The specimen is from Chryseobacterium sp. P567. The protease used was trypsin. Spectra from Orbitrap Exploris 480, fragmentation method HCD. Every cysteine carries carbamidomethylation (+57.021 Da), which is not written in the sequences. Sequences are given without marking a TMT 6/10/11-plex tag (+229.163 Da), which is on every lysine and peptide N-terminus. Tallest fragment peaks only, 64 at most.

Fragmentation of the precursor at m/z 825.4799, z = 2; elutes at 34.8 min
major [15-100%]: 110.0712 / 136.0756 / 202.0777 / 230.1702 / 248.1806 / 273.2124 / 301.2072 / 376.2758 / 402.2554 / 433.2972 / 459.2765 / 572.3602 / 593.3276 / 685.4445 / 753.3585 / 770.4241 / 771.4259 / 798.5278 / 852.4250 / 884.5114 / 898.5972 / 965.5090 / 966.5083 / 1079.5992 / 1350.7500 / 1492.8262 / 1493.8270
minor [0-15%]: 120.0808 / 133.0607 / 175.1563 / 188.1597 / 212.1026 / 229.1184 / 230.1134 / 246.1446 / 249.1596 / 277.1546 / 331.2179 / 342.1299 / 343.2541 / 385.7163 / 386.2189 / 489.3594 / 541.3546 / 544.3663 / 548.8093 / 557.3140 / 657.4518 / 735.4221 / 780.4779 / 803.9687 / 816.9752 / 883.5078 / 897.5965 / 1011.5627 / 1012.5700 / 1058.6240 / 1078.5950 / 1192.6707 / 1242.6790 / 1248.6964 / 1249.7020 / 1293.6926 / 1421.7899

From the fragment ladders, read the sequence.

The neutral mass is 1648.945 Da for the 2+ precursor at m/z 825.4799.

Here is the y series, read from the C-terminus and starting from water plus a proton (19.018):
y1 376.2758: +357.2580 = K(+229.16)
y2 433.2972: +57.0214 = G
y3 593.3276: +160.0304 = C(+57.02)
y4 753.3585: +160.0309 = C(+57.02)
y5 852.4250: +99.0665 = V
y6 965.5090: +113.0840 = L/I
y7 1078.5950: +113.0860 = L/I
y9 1248.6964: +170.1014 = a gap that fits A + V, or G + L/I (order open)
MH+ exceeds the last y ion by 401.26, corresponding to a gap that fits A + T, after taking off the terminal +229.16 (order open)

Start at 1.007 (a proton) and follow the b series from the N-terminus:
b1 301.2072: +300.1999 = A with the terminal +229.16
b2 402.2554: +101.0482 = T
b3 459.2765: +57.0211 = G
b4 572.3602: +113.0837 = L/I
b5 685.4445: +113.0843 = L/I
b6 798.5278: +113.0833 = L/I
b7 897.5965: +99.0687 = V

It matches ATGLLIVCCGK, which is 1648.941 Da by calculation. The steps do not tell L from I, so the letters chosen there are not shown by the ladders.

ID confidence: 99%
Ions assigned: {"376.2758": "y1", "433.2972": "y2", "593.3276": "y3", "753.3585": "y4", "852.4250": "y5", "965.5090": "y6", "1078.5950": "y7", "1248.6964": "y9", "301.2072": "b1", "402.2554": "b2", "459.2765": "b3", "572.3602": "b4", "685.4445": "b5", "798.5278": "b6", "897.5965": "b7", "273.2124": "a1", "544.3663": "a4", "657.4518": "a5", "230.1702": "cleaved tag", "966.5083": "y6 isotope"}